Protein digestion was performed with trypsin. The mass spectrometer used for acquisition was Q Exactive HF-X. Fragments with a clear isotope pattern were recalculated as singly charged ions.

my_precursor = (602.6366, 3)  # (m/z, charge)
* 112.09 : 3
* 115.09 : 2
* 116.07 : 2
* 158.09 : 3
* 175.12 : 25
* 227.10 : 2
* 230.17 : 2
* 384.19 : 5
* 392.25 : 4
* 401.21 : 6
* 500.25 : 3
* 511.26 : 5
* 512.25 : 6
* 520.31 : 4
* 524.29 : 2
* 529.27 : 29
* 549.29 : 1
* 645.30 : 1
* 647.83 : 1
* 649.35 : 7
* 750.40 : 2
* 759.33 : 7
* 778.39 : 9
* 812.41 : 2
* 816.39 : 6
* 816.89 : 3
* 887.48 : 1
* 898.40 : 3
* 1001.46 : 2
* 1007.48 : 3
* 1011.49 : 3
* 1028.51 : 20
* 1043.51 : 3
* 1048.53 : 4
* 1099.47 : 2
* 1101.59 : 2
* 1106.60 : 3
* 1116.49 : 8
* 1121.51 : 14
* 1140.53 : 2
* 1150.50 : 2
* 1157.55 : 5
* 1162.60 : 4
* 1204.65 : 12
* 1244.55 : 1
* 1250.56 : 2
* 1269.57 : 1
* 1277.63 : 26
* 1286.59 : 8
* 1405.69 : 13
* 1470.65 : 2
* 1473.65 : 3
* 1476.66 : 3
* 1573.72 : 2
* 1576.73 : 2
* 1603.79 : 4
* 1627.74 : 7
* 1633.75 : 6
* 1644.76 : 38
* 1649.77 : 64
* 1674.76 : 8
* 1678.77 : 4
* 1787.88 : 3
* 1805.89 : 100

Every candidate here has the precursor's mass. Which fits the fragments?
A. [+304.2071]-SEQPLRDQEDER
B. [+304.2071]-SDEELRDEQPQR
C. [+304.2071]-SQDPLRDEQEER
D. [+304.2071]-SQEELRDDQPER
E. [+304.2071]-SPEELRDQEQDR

Option D.

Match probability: 99%
Peaks accounted for: 112.09 (imm(R-NH3)), 158.09 (y1-NH3), 175.12 (y1), 384.19 (y3-NH3), 392.25 (b1), 401.21 (y3), 500.25 (internal LRDD), 511.26 (y4-H2O), 512.25 (y4-NH3), 520.31 (b2), 524.29 (b6 2+), 529.27 (y4), 649.35 (b3), 750.40 (a4), 759.33 (y6), 778.39 (b4), 816.39 (b11 2+), 898.40 (y7-NH3), 1011.49 (y8-NH3), 1028.51 (y8), 1140.53 (y9-NH3), 1157.55 (y9), 1162.60 (b7), 1269.57 (y10-NH3), 1277.63 (b8), 1286.59 (y10), 1405.69 (b9), 1805.89 (precursor)